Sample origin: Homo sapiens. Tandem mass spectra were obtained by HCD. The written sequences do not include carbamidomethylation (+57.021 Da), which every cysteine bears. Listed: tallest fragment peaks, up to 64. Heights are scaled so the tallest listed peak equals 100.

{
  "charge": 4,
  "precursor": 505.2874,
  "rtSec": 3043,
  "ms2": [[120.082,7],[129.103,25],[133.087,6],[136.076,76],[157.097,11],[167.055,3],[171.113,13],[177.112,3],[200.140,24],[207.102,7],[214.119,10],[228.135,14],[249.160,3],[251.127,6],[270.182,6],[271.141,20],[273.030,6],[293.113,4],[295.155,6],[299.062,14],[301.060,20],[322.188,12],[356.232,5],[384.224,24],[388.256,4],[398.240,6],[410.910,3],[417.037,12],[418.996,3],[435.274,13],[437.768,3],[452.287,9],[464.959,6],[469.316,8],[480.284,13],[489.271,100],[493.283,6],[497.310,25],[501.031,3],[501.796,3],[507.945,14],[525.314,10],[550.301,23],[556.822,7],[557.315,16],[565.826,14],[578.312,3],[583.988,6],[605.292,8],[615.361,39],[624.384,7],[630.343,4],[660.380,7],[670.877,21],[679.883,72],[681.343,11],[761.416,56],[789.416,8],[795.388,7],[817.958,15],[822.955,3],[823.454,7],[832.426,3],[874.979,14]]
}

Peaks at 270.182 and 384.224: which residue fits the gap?
The match is asparagine (N): gap 114.042, residue mass 114.043.

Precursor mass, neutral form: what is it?
The value is 2017.120 Da, the product of (m/z − 1.00728) and 4.

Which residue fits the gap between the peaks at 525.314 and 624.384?
gap=99.070; residue=valine (V); residue mass=99.068

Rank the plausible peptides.
LGVNLYEVQQHLVHLQK
Match confidence: 0.99

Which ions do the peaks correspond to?
y3+ +LQK at 388.26, y4+ +H at 525.31, y5+ +V at 624.38, y7++ +HL at 437.77, y8++ +Q at 501.80, y9++ +Q at 565.83, y10++ +V at 615.36, y11++ +E at 679.88, y12++ +Y at 761.42, y12+++ at 507.95, y13++ +L at 817.96, y14++ +N at 874.98, b2+ +LG at 171.11, b3+ +V at 270.18, b4+ +N at 384.22, b5+ +L at 497.31, b7+ +YE at 789.42, y1-H2O+ at 129.10, y8-NH3++ at 493.28, y9-NH3++ at 557.32, y11-H2O++ at 670.88, b5-NH3+ at 480.28, a4+ at 356.23, a5+ at 469.32, prec-NH3++++ at 501.03, GV internal at 157.10, NL-CO internal at 200.14, VN internal at 214.12, NL internal at 228.14, GVN internal at 271.14, YE internal at 293.11, imm. Y at 136.08

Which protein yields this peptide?
Coiled-coil domain-containing protein 40 (CCDC40, Q4G0X9), residues 327 to 343.

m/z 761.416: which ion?
Peak at m/z 761.416, assigned y12++: the last 12 residues (YEVQQHLVHLQK), charge 2+.

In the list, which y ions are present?
y3, y4, y5, y7, y8, y9, y10, y11, y12, y13 and y14.